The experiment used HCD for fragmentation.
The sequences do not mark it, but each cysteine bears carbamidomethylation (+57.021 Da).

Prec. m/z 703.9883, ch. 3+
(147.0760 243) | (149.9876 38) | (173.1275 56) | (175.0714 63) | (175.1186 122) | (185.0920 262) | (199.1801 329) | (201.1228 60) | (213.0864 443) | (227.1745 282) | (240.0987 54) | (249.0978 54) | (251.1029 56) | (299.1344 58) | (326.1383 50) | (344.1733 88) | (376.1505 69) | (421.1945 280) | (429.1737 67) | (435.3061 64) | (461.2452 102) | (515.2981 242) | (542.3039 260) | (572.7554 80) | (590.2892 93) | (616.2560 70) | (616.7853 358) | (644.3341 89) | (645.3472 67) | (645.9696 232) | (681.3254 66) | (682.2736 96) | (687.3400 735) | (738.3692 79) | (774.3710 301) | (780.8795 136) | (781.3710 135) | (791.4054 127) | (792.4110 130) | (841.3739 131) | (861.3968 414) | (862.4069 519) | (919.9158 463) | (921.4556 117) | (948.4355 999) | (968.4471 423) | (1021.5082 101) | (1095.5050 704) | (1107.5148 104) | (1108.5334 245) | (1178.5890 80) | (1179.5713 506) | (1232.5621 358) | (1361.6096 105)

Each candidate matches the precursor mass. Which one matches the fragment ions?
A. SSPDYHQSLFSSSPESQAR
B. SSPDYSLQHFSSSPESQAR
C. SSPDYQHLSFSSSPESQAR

B, namely SSPDYSLQHFSSSPESQAR.

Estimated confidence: very high, 99%
Explained peaks:
ion	m/z
y1	175.1186
y4	461.2452
y5	590.2892
y6	687.3400
y6++	344.1733
y7	774.3710
y8	861.3968
y9	948.4355
y10	1095.5050
y11	1232.5621
y11++	616.7853
y14++	780.8795
y15++	862.4069
y16++	919.9158
y17++	968.4471
b2	175.0714
b10-H2O++	572.7554
a2	147.0760
int. SL-CO	173.1275
int. SP	185.0920
int. SL	201.1228
int. PD	213.0864
int. YS	251.1029
int. PDY	376.1505